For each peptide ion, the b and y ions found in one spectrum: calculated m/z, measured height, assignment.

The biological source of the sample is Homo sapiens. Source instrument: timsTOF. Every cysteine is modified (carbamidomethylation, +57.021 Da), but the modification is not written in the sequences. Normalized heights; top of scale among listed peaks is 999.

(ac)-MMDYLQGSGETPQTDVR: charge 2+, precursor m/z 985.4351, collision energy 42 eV
305.10	346	b2
420.13	222	b3
490.26	82	y4
583.19	225	b4
696.27	268	b5
715.37	999	y6
816.42	333	y7
824.33	327	b6
881.35	333	b7
945.46	297	y8
968.39	232	b8
1002.49	137	y9
1089.52	180	y10
1146.54	637	y11
1154.45	160	b10
1255.50	121	b11
1274.60	232	y12
1387.68	173	y13

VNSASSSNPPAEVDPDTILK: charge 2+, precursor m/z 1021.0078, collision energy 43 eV
373.28	999	y3
474.33	652	y4
546.25	517	b6
589.36	306	y5
633.28	270	b7
686.41	447	y6
747.33	452	b8
801.44	470	y7
844.38	235	b9
900.50	405	y8
1012.47	458	b11
1100.58	394	y10
1141.51	417	b12
1240.58	664	b13
1294.69	494	y12
1355.61	447	b14
1408.73	382	y13

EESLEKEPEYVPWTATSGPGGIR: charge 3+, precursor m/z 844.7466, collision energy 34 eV
259.09	213	b2
288.20	120	y2
458.75	204	y10++
499.30	277	y5
536.25	145	b9++
551.79	204	y11++
556.32	109	y6
600.31	999	y12++
617.78	210	b10++
643.35	199	y7
649.85	123	y13++
667.31	361	b11++
715.84	201	b12++
716.35	106	b6
744.40	97	y8
795.90	81	y15++
808.88	217	b13++
815.44	85	y9
844.43	81	y16++
845.39	259	b7
859.40	196	b14++
916.48	115	y10
988.96	189	b17++
1017.47	231	b18++
1066.00	118	b19++
1071.48	127	b9
1094.51	132	b20++
1102.56	69	y11
1123.02	203	b21++
1137.57	145	y21++
1199.62	456	y12
1234.55	155	b10
1298.69	58	y13
1333.62	139	b11

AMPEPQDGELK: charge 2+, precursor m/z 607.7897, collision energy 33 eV
389.24	220	y3
446.26	442	y4
561.29	258	y5
689.35	111	y6
786.40	999	y7
915.44	246	y8
1012.49	451	y9

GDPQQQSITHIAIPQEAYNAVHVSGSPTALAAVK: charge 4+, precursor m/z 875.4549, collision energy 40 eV
317.22	173	y3
388.26	196	y4
398.17	280	b4
501.34	355	y5
526.23	327	b5
546.76	98	b10++
603.30	313	b11++
619.35	355	y13++
638.82	733	b12++
654.28	331	b6
668.88	261	y14++
695.36	336	b13++
741.32	458	b7
743.89	369	b14++
761.42	644	y16++
770.48	500	y8
807.92	341	b15++
854.40	364	b8
878.47	794	y18++
914.53	215	y10
942.99	527	y19++
955.45	149	b9
1001.56	233	y11
1007.02	439	y20++
1055.55	999	y21++
1092.51	243	b10
1100.63	229	y12
1112.09	215	y22++
1147.61	318	y23++
1204.15	280	y24++
1237.69	145	y13
1276.63	261	b12
1389.71	191	b13

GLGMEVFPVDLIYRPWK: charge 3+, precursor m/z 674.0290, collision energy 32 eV
228.13	218	b3
333.19	659	y2
431.75	599	y6++
488.22	418	b5
545.81	400	y8++
587.29	350	b6
595.34	504	y9++
643.87	999	y10++
717.40	145	y11++
734.35	272	b7
749.41	368	y5
831.46	322	y13++
862.49	254	y6
896.98	318	y14++
925.49	536	y15++
975.58	177	y7
1090.60	254	y8
1189.67	150	y9
1286.73	254	y10

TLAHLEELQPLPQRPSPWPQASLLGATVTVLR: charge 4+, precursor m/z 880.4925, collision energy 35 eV
397.71	291	b7++
454.25	303	b8++
488.32	813	y4
518.28	477	b9++
536.32	299	b5
566.80	400	b10++
587.39	178	y5
623.35	999	b11++
665.36	287	b6
671.87	287	b12++
688.44	158	y6
713.42	178	y14++
735.90	542	b13++
759.47	299	y7
794.40	117	b7
813.95	384	b14++
816.49	829	y8
854.99	251	y16++
907.49	324	b8
929.58	121	y9
1035.55	243	b9
1042.66	166	y10
1047.56	704	b18++
1096.09	380	b19++
1129.69	178	y11
1137.64	267	y21++
1195.63	473	b21++
1239.15	271	b22++
1295.69	133	b23++
1328.79	174	y13